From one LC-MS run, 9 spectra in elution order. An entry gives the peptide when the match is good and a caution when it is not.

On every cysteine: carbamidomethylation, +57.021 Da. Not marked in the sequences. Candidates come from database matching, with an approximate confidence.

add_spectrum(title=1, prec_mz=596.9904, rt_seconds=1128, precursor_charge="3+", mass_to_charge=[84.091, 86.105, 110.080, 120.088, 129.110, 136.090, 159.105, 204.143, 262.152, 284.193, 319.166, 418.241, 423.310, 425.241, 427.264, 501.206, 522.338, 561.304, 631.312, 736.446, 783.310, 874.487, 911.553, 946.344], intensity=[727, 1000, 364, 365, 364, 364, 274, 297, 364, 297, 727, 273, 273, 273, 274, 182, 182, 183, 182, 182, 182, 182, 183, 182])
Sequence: RLDYALFNQHLVGSR
Confidence in the match: 70%
Other candidates: none
Observed mass: 1787.949 Da
Fragment assignments: a1 (129.11), y2 (262.15), y3 (319.17), y4 (418.24), b9++ (561.30)

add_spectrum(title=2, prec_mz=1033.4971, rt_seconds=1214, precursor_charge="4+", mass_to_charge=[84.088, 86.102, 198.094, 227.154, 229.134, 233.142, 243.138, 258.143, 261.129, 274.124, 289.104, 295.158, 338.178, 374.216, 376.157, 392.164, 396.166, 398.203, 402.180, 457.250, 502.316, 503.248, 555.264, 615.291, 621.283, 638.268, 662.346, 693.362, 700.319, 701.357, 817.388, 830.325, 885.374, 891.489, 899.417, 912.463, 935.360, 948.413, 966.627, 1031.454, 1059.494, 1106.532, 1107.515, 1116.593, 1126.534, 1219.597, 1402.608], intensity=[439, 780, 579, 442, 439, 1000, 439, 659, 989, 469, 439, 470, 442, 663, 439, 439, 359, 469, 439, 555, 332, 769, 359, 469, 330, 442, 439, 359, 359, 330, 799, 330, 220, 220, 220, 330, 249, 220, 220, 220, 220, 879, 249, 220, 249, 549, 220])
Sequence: unknown
Observed mass: 4129.959 Da

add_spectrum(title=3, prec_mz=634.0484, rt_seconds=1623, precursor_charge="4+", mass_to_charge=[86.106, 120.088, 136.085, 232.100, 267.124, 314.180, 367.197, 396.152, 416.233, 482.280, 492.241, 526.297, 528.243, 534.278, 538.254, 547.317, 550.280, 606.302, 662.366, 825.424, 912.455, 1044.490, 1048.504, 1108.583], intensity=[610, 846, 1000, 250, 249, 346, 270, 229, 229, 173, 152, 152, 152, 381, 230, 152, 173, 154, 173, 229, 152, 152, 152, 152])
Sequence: no reliable match
Observed mass: 2532.164 Da

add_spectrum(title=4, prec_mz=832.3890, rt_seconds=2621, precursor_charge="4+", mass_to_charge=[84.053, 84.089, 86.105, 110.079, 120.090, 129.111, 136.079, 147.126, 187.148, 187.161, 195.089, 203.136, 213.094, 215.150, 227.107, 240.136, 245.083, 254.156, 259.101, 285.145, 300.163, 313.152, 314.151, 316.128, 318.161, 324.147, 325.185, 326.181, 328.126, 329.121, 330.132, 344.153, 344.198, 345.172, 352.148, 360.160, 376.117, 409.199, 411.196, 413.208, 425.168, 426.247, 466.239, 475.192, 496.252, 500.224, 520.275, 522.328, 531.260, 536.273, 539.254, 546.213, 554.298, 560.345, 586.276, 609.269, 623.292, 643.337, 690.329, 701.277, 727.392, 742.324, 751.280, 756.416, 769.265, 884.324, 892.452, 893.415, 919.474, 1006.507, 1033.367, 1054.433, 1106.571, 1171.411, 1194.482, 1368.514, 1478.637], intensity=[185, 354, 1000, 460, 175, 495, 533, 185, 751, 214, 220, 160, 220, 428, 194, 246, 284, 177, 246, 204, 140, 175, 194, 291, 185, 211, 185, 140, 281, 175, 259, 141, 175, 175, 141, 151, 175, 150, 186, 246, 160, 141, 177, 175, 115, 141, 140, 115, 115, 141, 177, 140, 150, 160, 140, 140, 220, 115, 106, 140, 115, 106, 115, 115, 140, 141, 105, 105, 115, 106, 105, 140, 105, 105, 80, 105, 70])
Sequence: no peptide assigned
Observed mass: 3325.527 Da

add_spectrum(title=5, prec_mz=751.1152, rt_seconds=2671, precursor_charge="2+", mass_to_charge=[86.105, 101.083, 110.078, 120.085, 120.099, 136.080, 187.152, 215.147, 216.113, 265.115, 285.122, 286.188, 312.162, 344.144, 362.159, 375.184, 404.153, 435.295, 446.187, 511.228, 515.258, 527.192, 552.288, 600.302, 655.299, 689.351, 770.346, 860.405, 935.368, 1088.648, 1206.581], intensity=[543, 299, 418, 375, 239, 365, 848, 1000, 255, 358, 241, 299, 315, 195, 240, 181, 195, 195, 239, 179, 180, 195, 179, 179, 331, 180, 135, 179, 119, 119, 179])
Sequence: none found
Observed mass: 1500.216 Da

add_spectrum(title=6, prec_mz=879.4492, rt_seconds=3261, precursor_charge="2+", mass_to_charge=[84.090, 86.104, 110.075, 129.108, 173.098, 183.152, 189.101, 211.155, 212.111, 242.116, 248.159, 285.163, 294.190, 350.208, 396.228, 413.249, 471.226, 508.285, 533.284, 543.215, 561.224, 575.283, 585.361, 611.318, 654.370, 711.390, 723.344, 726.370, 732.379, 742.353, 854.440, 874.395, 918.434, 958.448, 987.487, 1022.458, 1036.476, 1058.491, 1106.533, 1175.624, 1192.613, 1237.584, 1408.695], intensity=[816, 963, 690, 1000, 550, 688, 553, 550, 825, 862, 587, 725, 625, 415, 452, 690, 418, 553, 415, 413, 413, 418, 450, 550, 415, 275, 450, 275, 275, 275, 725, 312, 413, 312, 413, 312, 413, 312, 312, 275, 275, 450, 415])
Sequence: unidentified
Observed mass: 1756.884 Da

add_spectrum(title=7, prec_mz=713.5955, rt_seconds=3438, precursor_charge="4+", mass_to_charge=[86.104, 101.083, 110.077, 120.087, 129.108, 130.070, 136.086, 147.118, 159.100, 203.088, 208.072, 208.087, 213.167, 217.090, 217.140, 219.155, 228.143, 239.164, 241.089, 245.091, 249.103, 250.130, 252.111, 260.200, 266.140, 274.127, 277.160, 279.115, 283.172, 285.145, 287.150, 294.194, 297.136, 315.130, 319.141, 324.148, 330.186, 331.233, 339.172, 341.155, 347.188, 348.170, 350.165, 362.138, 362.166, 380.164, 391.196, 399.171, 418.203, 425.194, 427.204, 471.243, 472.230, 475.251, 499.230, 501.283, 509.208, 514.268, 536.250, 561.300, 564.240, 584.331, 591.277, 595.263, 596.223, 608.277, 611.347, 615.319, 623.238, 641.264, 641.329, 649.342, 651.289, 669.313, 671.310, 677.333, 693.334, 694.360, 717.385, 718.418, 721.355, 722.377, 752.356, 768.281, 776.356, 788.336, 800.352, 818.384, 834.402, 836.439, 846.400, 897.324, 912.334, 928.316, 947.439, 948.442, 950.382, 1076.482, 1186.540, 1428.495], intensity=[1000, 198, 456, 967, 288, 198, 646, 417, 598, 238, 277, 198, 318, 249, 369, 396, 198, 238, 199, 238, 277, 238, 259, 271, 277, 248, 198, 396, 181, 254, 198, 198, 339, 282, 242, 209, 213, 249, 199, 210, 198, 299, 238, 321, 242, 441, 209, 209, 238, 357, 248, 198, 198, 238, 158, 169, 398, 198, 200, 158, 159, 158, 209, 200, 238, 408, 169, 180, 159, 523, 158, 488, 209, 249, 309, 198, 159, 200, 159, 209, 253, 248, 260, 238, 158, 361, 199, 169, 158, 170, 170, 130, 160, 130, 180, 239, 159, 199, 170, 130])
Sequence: unidentified
Observed mass: 2850.353 Da

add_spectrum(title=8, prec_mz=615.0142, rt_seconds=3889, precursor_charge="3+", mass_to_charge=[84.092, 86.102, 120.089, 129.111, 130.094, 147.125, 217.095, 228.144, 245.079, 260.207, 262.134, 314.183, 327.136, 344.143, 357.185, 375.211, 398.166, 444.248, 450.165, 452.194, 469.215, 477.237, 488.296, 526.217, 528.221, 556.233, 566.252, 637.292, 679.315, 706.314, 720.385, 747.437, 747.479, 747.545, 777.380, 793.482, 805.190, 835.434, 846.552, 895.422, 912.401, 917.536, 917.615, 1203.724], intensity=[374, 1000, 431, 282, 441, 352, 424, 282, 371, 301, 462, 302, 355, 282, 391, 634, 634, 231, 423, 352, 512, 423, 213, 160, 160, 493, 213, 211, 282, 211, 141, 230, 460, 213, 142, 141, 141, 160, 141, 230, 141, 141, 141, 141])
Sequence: no peptide assigned
Observed mass: 1842.021 Da

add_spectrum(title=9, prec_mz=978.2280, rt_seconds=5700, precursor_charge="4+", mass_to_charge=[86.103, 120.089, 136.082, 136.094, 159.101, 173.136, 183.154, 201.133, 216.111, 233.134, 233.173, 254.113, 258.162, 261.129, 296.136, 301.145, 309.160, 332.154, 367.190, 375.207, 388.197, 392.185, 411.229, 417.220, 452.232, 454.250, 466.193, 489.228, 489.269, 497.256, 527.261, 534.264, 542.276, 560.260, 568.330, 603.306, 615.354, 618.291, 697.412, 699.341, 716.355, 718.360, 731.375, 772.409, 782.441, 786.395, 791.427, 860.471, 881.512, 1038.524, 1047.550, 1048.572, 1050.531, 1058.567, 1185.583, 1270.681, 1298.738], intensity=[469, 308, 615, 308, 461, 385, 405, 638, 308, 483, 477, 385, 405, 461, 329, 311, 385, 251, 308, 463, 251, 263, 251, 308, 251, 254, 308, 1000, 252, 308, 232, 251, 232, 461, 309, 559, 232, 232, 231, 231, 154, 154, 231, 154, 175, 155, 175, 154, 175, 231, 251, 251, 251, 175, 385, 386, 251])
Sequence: ENRPISIVEFLYPLLQGYDSVAMDADIELGGNDQK
Confidence in the match: 60%
Other candidates: none
Observed mass: 3908.883 Da
Fragment assignments: y6-NH3++ (301.15), b4 (497.26), y6 (618.29), y7 (731.38), b9 (1038.52), b18-NH3++ (1058.57), b10 (1185.58), b11 (1298.74)

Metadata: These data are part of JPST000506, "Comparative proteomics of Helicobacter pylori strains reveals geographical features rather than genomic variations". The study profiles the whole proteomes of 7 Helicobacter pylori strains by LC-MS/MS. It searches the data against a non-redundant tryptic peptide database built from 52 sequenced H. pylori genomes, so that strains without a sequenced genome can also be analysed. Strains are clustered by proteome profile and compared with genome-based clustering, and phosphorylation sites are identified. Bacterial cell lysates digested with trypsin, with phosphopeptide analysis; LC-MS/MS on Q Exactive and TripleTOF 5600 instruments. Recorded for this sample: organism: Helicobacter pylori. Proteins were proteolysed with trypsin.